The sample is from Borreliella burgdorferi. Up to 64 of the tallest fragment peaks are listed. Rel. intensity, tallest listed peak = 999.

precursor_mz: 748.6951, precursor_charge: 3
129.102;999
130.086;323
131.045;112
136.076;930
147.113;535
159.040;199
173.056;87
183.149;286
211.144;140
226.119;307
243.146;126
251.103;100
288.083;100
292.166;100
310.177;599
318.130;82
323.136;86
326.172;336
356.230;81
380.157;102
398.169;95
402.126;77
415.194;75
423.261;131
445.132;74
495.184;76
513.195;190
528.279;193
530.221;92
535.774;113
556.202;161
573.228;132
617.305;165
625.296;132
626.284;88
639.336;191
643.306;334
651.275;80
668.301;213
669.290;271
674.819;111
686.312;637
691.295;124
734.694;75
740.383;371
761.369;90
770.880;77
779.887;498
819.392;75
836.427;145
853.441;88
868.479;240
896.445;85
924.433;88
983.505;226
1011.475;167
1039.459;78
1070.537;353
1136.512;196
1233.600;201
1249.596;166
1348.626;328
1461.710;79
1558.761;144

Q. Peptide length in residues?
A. A total of 19 residues.

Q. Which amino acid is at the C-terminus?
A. Lysine [K].

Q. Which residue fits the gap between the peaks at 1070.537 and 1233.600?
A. A gap of 163.063 fits tyrosine (Y), residue mass 163.063.

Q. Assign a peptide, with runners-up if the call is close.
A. [Acetyl]-DGDN[Deamidated]KLPIDYSDKTSEIYK
Probability correct: 90%
Other candidates: none in contention

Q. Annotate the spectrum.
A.
ion	m/z
y1-18	129.102
y1-17	130.086
imm Y	136.076
y1	147.113
int GD	173.056
int LP-28	183.149
int LP	211.144
int YS	251.103
int GDN[Deamidated]	288.083
y2-18	292.166
y2	310.177
int TSE	318.130
int PID	326.172
y3	423.261
y9^2	535.774
y10^2	617.305
y5	639.336
y11^2	674.819
int PIDYSD	691.295
y6	740.383
y13-18^2	770.880
y13^2	779.887
y14^2	836.427
y7	868.479
b8	896.445
y8	983.505
b9	1011.475
y9	1070.537
y10	1233.600
y11	1348.626
y12	1461.710
y13	1558.761

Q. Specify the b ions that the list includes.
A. b8 and b9.

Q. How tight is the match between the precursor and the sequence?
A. Calculation gives m/z 748.6900, hence an error of +6.8 ppm.

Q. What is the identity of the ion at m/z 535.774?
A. At m/z 535.774: y9^2, corresponding to the last 9 residues (SDKTSEIYK), charge 2+.